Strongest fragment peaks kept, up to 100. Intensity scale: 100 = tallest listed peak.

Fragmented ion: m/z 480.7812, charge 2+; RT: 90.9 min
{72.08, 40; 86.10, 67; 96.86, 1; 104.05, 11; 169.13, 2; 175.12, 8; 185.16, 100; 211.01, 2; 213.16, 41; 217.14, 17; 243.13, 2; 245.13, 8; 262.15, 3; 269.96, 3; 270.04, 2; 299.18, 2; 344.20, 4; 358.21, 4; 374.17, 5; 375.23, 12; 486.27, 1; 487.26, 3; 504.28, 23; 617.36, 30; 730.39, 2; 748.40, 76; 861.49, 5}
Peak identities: y_1 +R at 175.12, y_2 +S at 262.15, y_3 +L at 375.23, y_4 +E at 504.28, y_5 +L at 617.36, y_6 +M at 748.40, y_7 +I at 861.49, b_2 +VI at 213.16, b_3 +M at 344.20, y_3-NH3 at 358.21, y_4-H2O at 486.27, y_4-NH3 at 487.26, y_6-H2O at 730.39, a_2 at 185.16, internal IM-CO at 217.14, internal LE at 243.13, internal IM at 245.13, internal MLE at 374.17, immonium V at 72.08, immonium L/I at 86.10, immonium M at 104.05
Peptide: VIMLELSR
Match confidence: almost certain, 99%
PTMs: none
Monoisotopic mass: 959.5474 Da
Matched intensity: 98%
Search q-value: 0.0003
Protein match: NAD(P)H-quinone oxidoreductase subunit H, chloroplastic (ndhH, P56753)
Residues: 103-110
Neutral mass: 959.548 Da
Order not fixed by the main ion series: none

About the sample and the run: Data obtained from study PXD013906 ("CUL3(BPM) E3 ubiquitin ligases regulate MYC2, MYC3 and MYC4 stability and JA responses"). organism=Arabidopsis thaliana. Sample details: material: seedlings; genotype: 35S:GFP-BPM6 overexpression; extract: co-immunoprecipitation. Proteins were subjected to digestion with trypsin. Source instrument: Q Exactive.